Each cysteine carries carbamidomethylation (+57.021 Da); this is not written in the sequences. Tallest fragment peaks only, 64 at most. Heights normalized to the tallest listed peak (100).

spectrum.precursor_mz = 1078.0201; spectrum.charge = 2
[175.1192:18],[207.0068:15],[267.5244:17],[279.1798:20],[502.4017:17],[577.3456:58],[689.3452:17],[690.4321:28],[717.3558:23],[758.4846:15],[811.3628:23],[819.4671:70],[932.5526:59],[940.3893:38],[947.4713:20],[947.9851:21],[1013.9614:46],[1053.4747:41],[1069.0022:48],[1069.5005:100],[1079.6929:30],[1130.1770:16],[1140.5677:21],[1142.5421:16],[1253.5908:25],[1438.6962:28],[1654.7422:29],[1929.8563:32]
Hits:
* KPAGFSEGQSIIEYTNEER 99%
Monoisotopic mass: 2154.0229 Da; Precursor error: +1.3 ppm; Intensity explained: 53%; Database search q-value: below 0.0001; Precursor neutral mass: 2154.026 Da; Residues whose order the peaks leave open: A3-F5, S6-E7, G8-Q9, S10-I11, Y14-E18
Matched peaks: 175.1192 (y1), 279.1798 (b3-H2O), 717.3558 (b7), 811.3628 (y6), 940.3893 (y7), 1013.9614 (y18++), 1053.4747 (y8), 1069.0022 (precursor-H2O++), 1069.5005 (precursor-NH3++), 1253.5908 (y10), 1438.6962 (y12), 1654.7422 (y14), 1929.8563 (y17)

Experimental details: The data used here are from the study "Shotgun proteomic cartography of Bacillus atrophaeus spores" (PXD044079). Sampled organism(s): Bacillus atrophaeus ATCC 9372. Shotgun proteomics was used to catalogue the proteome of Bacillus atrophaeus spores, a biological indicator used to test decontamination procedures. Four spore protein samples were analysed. The sample: strain: ATCC 9372; material: spores; extract: SDS-PAGE single band, trypsin digest. Digestion enzyme: trypsin. Measurements were performed with Q Exactive HF as the instrument.